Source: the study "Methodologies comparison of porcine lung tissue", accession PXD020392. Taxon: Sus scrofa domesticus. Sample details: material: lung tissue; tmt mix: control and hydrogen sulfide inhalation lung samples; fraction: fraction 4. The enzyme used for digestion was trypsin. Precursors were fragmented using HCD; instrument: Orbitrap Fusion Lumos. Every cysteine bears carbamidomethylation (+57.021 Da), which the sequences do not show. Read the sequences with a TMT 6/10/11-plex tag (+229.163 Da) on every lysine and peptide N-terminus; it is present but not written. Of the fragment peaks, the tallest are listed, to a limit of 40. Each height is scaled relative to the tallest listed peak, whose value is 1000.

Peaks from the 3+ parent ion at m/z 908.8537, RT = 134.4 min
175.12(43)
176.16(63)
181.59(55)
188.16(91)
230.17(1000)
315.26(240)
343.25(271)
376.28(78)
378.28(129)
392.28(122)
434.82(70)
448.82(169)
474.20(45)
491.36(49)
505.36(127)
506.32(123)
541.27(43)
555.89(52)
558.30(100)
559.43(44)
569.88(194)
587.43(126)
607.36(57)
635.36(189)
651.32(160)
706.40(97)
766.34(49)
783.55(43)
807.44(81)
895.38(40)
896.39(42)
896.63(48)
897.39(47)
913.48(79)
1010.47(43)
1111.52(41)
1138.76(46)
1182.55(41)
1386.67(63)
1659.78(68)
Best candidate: KPVILEVTPGGFDQINPATNR (probable, 90%)
Calculated monoisotopic mass: 2723.5376 Da; Error: +0.6 ppm; Intensity explained: 51%; Order not fixed by the main ion series: P2-V3, V7-T8, P9-D13, Q14-N16, P17-N20
Fragment ions:
  175.12 y1
  558.30 y5
  913.48 y8
  1386.67 y13
  587.43 b1
  783.55 b3
  392.28 b3++
  896.63 b4
  448.82 b4++
  505.36 b5++
  1138.76 b6
  569.88 b6++
  541.27 y5-NH3
  559.43 a1
  474.20 int(PGGFD)
  230.17 cleaved tag